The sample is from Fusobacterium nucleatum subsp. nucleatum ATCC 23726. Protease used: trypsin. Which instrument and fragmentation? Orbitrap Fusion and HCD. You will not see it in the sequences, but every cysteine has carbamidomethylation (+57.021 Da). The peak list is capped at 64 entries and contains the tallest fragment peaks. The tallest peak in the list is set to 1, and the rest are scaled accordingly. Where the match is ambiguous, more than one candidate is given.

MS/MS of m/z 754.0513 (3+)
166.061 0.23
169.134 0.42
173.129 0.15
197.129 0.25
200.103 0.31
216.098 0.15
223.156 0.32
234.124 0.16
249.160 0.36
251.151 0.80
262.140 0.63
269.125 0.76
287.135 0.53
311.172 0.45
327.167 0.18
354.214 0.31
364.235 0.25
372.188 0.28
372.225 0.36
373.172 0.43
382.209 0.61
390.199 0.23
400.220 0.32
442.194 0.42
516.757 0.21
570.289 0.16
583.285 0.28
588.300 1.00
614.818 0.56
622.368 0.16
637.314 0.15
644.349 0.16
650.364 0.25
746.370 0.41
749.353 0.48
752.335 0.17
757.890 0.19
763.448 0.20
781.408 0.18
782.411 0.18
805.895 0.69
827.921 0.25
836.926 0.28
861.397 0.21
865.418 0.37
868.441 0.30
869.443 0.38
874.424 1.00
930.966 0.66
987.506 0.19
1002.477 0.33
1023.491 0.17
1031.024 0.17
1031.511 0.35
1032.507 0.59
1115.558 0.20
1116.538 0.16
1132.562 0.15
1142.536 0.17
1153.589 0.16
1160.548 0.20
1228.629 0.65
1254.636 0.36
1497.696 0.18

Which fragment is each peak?
262.140 = y2 | 390.199 = y3 | 588.300 = y5 | 746.370 = y7 | 861.397 = y8 | 1497.696 = y13 | 749.353 = y13++ | 805.895 = y14++ | 874.424 = y15++ | 930.966 = y16++ | 987.506 = y17++ | 1031.024 = y18++ | 200.103 = b3 | 287.135 = b4 | 400.220 = b5 | 650.364 = b7 | 763.448 = b8 | 757.890 = b14++ | 836.926 = b16++ | 372.188 = y3-H2O | 373.172 = y3-NH3 | 570.289 = y5-H2O | 865.418 = y15-H2O++ | 269.125 = b4-H2O | 382.209 = b5-H2O | 827.921 = b16-H2O++ | 372.225 = a5 | 622.368 = a7 | 216.098 = internal GAS | 223.156 = internal IH-CO | 251.151 = internal IH | 327.167 = internal PTQ | 364.235 = internal IIH | 442.194 = internal PTQD

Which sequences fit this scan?
AGASIIHLHVREDDGTPTQDK
Match probability: 99%

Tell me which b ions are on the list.
b3, b4, b5, b7, b8, b14 and b16.

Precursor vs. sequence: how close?
The error is +3.4 ppm, given a calculated m/z of 754.0487.

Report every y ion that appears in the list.
y2, y3, y5, y7, y8, y13, y14, y15, y16, y17 and y18.